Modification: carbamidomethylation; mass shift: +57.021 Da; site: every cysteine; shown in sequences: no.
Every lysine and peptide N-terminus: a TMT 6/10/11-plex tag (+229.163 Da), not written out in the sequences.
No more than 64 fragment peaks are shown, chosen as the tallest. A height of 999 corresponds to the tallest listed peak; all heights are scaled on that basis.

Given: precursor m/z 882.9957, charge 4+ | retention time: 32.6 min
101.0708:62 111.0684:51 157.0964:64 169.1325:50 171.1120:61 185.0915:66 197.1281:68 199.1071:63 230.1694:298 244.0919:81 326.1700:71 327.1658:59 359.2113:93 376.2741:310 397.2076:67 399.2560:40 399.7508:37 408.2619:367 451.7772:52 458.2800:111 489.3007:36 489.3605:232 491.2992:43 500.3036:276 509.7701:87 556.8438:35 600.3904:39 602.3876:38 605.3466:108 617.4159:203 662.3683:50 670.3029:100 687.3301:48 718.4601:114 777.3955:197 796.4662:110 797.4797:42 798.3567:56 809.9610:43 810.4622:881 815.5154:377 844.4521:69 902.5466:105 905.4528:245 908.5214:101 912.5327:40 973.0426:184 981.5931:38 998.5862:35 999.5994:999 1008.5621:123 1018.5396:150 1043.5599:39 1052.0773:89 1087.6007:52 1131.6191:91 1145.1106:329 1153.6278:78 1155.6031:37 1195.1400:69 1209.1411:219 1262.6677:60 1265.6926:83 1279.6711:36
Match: EVFGDQLLMKPVEASADQLPSPTQLK (0.99)
Formula: C150[13C]12H265N34[15N]3O47S
Calculated monoisotopic mass: 3527.9518 Da
Precursor error: +0.5 ppm
Intensity explained: 88%
Backbone bonds with an ion: 24 of 25
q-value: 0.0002
Protein's organism: Gallus gallus
Ion assignments: Imm-Q (101.0708), internal-PS-CO (157.0964), internal-PV-CO (169.1325), internal-PT-CO (171.1120), internal-PS (185.0915), internal-PV (197.1281), internal-PT (199.1071), intact tag (230.1694), internal-DQ (244.0919), internal-PVE (326.1700), internal-PTQ (327.1658), b(1) (359.2113), y(1) (376.2741), internal-PVEA (397.2076), y(5)-H2O^2 (399.2560), y(5)-NH3^2 (399.7508), y(5)^2 (408.2619), y(6)^2 (451.7772), b(2) (458.2800), internal-MK (489.3007), y(2) (489.3605), y(7)-H2O^2 (491.2992), y(7)^2 (500.3036), y(8)^2 (556.8438), y(3)-NH3 (600.3904), internal-LMK (602.3876), b(3) (605.3466), y(3) (617.4159), b(4) (662.3683), y(4) (718.4601), b(5) (777.3955), b(10)^2 (810.4622), y(5) (815.5154), y(6) (902.5466), b(6) (905.4528), b(12)^2 (908.5214), b(13)^2 (973.0426), y(7)-H2O (981.5931), y(7) (999.5994), b(14)^2 (1008.5621), b(7) (1018.5396), b(15)-NH3^2 (1043.5599), b(15)^2 (1052.0773), b(16)^2 (1087.6007), b(8) (1131.6191), b(17)^2 (1145.1106), b(18)^2 (1209.1411), b(9) (1262.6677)

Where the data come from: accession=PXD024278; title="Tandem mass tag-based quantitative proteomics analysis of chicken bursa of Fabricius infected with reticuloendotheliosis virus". Sample species: Gallus gallus. The sample: strain: specific-pathogen-free chicken; material: bursa of Fabricius; fraction: 5. Enzyme used for proteolysis: trypsin. Fragmentation was carried out by HCD, with Q Exactive Plus as the instrument.